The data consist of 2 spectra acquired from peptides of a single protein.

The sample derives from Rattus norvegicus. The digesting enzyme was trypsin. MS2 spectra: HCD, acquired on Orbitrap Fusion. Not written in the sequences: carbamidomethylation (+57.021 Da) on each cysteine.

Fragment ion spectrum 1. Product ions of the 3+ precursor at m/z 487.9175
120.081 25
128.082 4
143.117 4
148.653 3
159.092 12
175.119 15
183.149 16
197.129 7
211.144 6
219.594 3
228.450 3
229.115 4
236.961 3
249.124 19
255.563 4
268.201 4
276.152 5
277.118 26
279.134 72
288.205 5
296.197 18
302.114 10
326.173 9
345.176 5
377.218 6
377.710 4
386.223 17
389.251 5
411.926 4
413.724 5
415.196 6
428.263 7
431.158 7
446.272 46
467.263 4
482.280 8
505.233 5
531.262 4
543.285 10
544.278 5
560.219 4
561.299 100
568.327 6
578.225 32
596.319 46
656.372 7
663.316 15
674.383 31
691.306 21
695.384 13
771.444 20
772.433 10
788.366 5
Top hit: FEWDLPLDGTLR
Certainty: 99%
Peaks accounted for: y5 (561.299) | y4 (446.272) | b4 (578.225) | y6 (674.383) | b2 (277.118) | imm. F (120.081) | b5 (691.306) | y7 (771.444) | a2 (249.124) | y7(2+) (386.223) | internal-LP-CO (183.149) | a5 (663.316) | y1 (175.119) | imm. W (159.092) | y5-H2O (543.285) | internal-WD (302.114) | internal-DLP (326.173) | y4-H2O (428.263) | internal-EWD (431.158) | y6-H2O (656.372) | internal-WDL (415.196) | internal-LP (211.144) | y7-H2O(2+) (377.218) | b6 (788.366) | y3 (389.251) | y2 (288.205) | y5-NH3 (544.278) | b4-H2O (560.219) | y7-NH3(2+) (377.710)

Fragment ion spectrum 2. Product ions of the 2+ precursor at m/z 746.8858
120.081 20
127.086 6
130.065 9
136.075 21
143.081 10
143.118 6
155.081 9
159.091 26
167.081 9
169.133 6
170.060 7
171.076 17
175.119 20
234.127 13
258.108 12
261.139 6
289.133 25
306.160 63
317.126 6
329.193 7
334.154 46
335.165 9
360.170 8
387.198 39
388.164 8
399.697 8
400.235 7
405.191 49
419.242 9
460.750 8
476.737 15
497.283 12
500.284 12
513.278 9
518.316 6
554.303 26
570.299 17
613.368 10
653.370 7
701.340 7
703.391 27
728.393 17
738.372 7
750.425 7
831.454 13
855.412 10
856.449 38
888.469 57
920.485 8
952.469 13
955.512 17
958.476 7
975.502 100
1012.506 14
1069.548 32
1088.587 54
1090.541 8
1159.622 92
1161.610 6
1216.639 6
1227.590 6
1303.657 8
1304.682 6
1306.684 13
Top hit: WFALSGQGQVLMR
Certainty: 90%
Peaks accounted for: y9 (975.502) | y11 (1159.622) | y2 (306.160) | y8 (888.469) | y10 (1088.587) | b3 (405.191) | b2 (334.154) | y6 (703.391) | imm. W (159.091) | y2-NH3 (289.133) | y1 (175.119) | imm. F (120.081) | y12 (1306.684) | y7 (831.454) | y3 (419.242) | y9-NH3 (958.476) | p-NH3(2+) (738.372) | y4 (518.316)

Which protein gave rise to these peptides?
Extended synaptotagmin-1 (Esyt1, Q9Z1X1).

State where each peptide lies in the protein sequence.
WFALSGQGQVLMR (883-895), FEWDLPLDGTLR (1025-1036).

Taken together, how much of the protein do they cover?
25 out of 1088 residues (2%).